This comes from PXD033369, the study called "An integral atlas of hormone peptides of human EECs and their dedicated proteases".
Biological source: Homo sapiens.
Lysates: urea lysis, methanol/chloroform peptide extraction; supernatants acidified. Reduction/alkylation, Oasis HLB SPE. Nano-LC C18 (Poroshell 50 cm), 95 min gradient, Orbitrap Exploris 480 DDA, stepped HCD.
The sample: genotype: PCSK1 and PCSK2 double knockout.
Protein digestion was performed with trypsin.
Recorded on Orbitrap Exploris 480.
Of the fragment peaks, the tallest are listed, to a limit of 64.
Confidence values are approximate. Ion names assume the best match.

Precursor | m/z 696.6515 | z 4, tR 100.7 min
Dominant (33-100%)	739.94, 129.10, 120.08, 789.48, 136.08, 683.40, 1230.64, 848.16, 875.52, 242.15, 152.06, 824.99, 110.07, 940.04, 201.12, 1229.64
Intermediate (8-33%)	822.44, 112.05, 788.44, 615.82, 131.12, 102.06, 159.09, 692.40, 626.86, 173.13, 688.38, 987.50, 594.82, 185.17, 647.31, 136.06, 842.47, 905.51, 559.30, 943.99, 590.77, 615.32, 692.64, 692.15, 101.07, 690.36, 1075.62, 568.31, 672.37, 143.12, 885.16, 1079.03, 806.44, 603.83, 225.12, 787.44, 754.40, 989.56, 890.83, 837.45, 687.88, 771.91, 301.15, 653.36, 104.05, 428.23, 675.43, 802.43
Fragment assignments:
ion	m/z
y4	428.23
y11(2+)	626.86
y12(2+)	683.40
y13(2+)	739.94
y14(2+)	789.48
y15(2+)	824.99
y16(2+)	875.52
y17(2+)	940.04
y20(2+)	1075.62
y23(3+)	848.16
y24(3+)	890.83
b2	242.15
b7	806.44
b8	905.51
b10(2+)	568.31
b11(2+)	603.83
b12(2+)	653.36
y1-H2O	129.10
b2-NH3	225.12
b7-H2O	788.44
b10-H2O(2+)	559.30
b11-H2O(2+)	594.82
p-H2O(4+)	692.15
p-NH3(4+)	692.40
immonium Q	101.07
immonium E	102.06
immonium H	110.07
immonium Y	136.08
Putative IDs:
* LQTYKTAVETAVLLLRIDDIVSGHK 99%
Theoretical neutral mass: 2782.5593 Da
Explained intensity: 54%
Bonds covered: 12 of 24
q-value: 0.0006
Measured neutral mass: 2782.577 Da
Stretches of unproven order: T3-K5, T6-A7, L15-V21, S22-K25